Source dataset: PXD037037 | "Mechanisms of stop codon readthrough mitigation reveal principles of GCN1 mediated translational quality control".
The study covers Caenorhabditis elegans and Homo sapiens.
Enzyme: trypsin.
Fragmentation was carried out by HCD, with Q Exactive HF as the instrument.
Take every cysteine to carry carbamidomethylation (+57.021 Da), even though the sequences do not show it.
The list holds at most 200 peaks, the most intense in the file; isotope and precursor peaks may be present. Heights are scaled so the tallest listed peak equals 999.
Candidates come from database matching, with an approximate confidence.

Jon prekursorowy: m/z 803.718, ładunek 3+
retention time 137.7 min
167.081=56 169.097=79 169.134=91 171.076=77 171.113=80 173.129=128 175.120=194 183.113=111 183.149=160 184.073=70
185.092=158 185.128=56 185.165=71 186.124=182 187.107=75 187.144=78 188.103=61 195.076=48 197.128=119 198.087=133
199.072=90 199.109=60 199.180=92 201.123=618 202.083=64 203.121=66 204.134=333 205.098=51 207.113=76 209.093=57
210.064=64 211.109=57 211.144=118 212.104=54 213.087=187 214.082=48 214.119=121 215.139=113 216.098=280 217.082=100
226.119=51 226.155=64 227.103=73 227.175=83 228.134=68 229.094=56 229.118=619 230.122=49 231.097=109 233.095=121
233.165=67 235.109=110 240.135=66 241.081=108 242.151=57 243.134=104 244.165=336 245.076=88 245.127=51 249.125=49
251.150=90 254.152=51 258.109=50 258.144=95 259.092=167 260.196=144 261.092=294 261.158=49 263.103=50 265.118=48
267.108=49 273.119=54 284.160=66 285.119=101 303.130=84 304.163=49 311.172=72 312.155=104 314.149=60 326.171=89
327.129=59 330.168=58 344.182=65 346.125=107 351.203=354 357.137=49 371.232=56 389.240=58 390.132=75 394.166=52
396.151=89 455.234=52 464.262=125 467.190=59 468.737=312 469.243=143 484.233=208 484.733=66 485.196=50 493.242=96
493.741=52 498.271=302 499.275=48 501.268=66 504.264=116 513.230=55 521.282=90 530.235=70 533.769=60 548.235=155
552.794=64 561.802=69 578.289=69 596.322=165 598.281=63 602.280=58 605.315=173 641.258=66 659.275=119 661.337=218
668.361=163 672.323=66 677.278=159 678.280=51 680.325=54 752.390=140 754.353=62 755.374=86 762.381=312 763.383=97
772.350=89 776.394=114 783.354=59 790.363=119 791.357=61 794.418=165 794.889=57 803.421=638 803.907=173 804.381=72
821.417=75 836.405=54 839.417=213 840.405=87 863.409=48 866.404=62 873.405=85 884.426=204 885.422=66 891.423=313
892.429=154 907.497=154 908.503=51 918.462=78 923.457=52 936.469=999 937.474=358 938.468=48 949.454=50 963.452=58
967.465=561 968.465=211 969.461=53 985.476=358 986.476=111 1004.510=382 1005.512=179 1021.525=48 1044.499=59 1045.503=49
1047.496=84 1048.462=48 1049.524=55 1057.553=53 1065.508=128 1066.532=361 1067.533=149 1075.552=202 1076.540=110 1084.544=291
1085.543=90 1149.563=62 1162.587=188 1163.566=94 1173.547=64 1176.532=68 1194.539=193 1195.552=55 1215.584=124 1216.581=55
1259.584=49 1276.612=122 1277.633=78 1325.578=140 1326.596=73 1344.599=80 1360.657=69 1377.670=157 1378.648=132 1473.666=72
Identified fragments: 260.20: y2 +IK | 389.24: y3 +E | 504.26: y4 +D | 605.32: y5 +T | 752.39: y6 +F | 839.42: y7 +S | 936.47: y8 +P | 468.74: y8 2+ | 1065.51: y9 +E | 1194.54: y10 +E | 1325.58: y11 +M | 214.12: b2 +NV | 464.26: b4 +LH | 521.28: b5 +G | 668.36: b6 +F | 755.37: b7 +S | 884.43: b8 +E | 985.48: b9 +T | 493.24: b9 2+ | 1084.54: b10 +V | 1215.58: b11 +M | 1473.67: b13 +EE | 371.23: y3-H2O | 918.46: y8-H2O | 1047.50: y9-H2O | 1176.53: y10-H2O | 754.35: y13-H2O 2+ | 326.17: b6-NH3 2+ | 866.40: b8-H2O | 967.47: b9-H2O | 484.23: b9-H2O 2+ | 1066.53: b10-H2O | 533.77: b10-H2O 2+ | 186.12: a2 | 312.16: internal-ETV-H2O | 330.17: internal-ETV | 346.13: internal-TDE | 390.13: internal-MEE | 548.24: internal-PSFTD | 677.28: internal-PSFTDE | 469.24: y8 2+ iso1 | 484.73: b9-H2O 2+ iso1 | 493.74: b9 2+ iso1 | 678.28: internal-PSFTDE iso1 | 885.42: b8 iso1 | 937.47: y8 iso1 | 968.47: b9-H2O iso1 | 969.46: b9-H2O iso2 | 986.48: b9 iso1 | 1067.53: b10-H2O iso1 | 1085.54: b10 iso1 | 1195.55: y10 iso1 | 1216.58: b11 iso1
Sequence: NVLHGFSETVMEEPSFTDEIK
Reliability: very high, 99%
Calculated mass: 2408.1206 Da
Matched intensity: 34%
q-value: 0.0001
From protein: Putative UDP-glucuronosyltransferase ugt-46 (ugt-46, Q10941)
Location: 85-105
Organism: Caenorhabditis elegans
Precursor neutral mass: 2408.132 Da
Stretches of unproven order: N1-V2, L3-H4, I20-K21